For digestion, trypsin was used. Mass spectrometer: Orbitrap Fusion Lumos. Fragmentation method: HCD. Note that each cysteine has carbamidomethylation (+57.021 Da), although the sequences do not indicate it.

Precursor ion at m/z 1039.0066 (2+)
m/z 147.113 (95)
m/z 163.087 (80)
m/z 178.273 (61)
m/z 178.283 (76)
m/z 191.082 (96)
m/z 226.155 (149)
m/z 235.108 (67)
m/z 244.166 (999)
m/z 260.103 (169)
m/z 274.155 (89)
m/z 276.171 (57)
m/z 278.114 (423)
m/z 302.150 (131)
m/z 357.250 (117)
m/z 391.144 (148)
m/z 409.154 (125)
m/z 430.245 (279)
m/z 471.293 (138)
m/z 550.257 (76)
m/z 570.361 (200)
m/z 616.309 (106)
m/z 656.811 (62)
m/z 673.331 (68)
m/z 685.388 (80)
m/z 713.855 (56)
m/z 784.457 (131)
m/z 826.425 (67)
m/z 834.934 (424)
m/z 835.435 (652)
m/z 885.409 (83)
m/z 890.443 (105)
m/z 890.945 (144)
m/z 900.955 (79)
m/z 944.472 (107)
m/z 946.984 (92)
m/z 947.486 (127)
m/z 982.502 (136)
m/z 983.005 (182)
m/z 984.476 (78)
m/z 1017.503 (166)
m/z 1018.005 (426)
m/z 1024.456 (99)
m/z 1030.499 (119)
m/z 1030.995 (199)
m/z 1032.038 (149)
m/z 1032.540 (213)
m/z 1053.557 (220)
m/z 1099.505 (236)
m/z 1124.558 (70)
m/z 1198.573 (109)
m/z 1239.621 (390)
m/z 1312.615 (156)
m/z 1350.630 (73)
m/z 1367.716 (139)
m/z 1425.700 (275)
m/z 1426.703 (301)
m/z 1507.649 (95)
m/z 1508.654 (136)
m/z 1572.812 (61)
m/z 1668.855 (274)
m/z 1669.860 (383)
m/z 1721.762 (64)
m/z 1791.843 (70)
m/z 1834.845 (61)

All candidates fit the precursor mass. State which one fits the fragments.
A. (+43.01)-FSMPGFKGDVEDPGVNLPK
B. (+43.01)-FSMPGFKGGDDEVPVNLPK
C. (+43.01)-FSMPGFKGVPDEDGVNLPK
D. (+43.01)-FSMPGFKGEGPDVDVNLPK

Answer D: (+43.01)-FSMPGFKGEGPDVDVNLPK.

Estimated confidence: 85%
Interpreted peaks: {"244.166": "y2", "835.435": "y16++ isotope", "834.934": "y16++", "278.114": "b2", "1239.621": "y12", "1669.860": "y16 isotope", "430.245": "internal-PGFK", "1668.855": "y16", "1053.557": "y10", "570.361": "y5", "1030.995": "precursor-NH3++ isotope", "260.103": "b2-H2O", "226.155": "y2-H2O", "391.144": "b3-H2O", "1367.716": "y13", "471.293": "y4", "1508.654": "b14 isotope", "302.150": "internal-PGF", "784.457": "y7", "409.154": "b3", "1030.499": "precursor-NH3++", "357.250": "y3", "616.309": "internal-PGFKGE", "1024.456": "b9", "191.082": "b1", "147.113": "y1", "1507.649": "b14", "163.087": "a1", "685.388": "y6", "826.425": "y16-NH3++", "276.171": "internal-FK"}